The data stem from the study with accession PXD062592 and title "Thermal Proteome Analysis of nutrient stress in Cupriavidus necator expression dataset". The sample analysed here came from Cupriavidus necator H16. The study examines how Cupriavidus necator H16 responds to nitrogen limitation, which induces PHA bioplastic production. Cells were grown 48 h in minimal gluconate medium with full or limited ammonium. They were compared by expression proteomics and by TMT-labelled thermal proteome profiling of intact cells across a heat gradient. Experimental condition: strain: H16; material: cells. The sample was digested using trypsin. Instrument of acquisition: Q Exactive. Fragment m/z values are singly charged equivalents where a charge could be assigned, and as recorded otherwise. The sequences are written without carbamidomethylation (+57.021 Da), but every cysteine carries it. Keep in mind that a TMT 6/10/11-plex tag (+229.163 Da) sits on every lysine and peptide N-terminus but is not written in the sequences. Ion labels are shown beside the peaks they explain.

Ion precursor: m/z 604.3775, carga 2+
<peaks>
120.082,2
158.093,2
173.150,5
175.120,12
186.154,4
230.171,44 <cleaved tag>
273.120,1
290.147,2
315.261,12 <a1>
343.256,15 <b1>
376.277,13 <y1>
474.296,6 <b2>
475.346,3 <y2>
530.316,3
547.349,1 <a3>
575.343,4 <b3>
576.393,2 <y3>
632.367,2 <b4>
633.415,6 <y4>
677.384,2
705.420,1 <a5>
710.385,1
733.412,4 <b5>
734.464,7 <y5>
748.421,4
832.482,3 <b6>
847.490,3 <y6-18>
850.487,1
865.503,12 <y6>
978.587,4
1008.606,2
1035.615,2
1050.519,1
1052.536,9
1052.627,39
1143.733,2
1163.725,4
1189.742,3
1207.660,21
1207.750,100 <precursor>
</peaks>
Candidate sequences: {"IMTGTVK": "very strong"}
PTMs: only the fixed ones | Formula: C48[13C]8H100N10[15N]2O14S | Precursor error: -0.6 ppm | Bonds covered: 6 of 6 | Protein match: Transcription termination/antitermination protein NusA (nusA, Q0K9B8) | Position in protein: 140-146 | Organism: Cupriavidus necator | Observed mass: 1206.740 Da | Order not fixed by the main ion series: none